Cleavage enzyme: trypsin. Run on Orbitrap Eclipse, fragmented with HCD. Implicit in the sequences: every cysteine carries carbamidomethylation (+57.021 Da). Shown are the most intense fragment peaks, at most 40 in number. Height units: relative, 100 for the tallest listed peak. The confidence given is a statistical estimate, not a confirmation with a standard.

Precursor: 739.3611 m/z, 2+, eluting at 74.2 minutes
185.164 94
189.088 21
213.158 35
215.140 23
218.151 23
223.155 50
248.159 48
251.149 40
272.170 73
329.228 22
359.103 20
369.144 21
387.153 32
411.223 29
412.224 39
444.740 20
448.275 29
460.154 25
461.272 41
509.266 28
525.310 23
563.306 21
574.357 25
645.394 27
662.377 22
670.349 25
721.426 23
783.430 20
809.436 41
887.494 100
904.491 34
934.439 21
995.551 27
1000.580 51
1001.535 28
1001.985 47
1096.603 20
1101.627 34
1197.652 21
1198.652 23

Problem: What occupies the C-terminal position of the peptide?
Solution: K, that is, lysine.

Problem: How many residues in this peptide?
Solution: Its length is 14 residues.

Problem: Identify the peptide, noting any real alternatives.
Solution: DTCTINQALGSVAK
Probability: 0.90
Not ruled out: none

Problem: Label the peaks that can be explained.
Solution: 189.088 -> a2, 218.151 -> y2, 359.103 -> b3-H2O, 460.154 -> b4-H2O, 461.272 -> y5, 574.357 -> y6, 645.394 -> y7, 887.494 -> y9, 1000.580 -> y10, 1101.627 -> y11
Probable second peptide in the scan: LVSNHSLHETTSVFVDSLTK, charge 3, m/z 738.71; its peaks: 213.158 -> b2, 248.159 -> y2, 448.275 -> y4, 563.306 -> y5, 662.377 -> y6, 809.436 -> y7